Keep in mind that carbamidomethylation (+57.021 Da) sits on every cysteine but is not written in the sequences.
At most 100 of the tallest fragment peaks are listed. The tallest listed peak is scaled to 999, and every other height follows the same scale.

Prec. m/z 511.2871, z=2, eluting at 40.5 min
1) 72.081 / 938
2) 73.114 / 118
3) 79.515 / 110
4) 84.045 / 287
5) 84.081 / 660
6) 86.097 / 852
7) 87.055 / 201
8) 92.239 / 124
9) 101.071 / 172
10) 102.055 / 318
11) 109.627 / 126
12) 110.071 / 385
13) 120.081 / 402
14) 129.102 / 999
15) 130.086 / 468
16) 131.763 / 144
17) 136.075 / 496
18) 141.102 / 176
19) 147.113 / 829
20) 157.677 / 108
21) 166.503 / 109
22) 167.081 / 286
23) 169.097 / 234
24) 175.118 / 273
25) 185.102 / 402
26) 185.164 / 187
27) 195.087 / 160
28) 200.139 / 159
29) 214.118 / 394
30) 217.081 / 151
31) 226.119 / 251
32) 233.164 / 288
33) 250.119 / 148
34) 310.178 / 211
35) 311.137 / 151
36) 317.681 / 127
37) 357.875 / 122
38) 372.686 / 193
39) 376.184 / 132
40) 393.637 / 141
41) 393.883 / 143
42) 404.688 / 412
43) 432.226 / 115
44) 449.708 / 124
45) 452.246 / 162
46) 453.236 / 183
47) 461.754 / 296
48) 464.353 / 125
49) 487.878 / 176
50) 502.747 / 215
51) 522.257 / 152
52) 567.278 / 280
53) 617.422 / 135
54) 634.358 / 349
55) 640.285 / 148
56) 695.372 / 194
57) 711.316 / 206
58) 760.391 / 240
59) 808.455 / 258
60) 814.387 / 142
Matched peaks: 147.113 y1 | 452.246 y4 | 567.278 y5 | 695.372 y6 | 808.455 y7 | 461.754 y8(2+) | 214.118 b2 | 129.102 y1-18 | 130.086 y1-17 | 200.139 y2-18 | 453.236 y8-17(2+) | 310.178 b3-17 | 72.081 V immonium | 84.081 K-17 immonium | 86.097 L/I immonium | 87.055 N immonium | 120.081 F immonium
Hits: {"VNLKDSFAK": 0.99}
Precursor mass error: -0.7 ppm
Matched intensity: 47%
Cleavages seen: 6 of 8
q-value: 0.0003
Protein match: SsrA-binding protein (smpB, A0ABM5M134)
Residues: 44-52
Species: Bacillus atrophaeus
Precursor neutral mass: 1020.560 Da

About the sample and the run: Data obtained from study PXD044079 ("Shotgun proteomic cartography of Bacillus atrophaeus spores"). Sample from Bacillus atrophaeus ATCC 9372. Conditions of this sample: strain: ATCC 9372; material: spores; extract: SDS-PAGE single band, trypsin digest. Enzyme used for proteolysis: trypsin. MS/MS acquired on Q Exactive HF.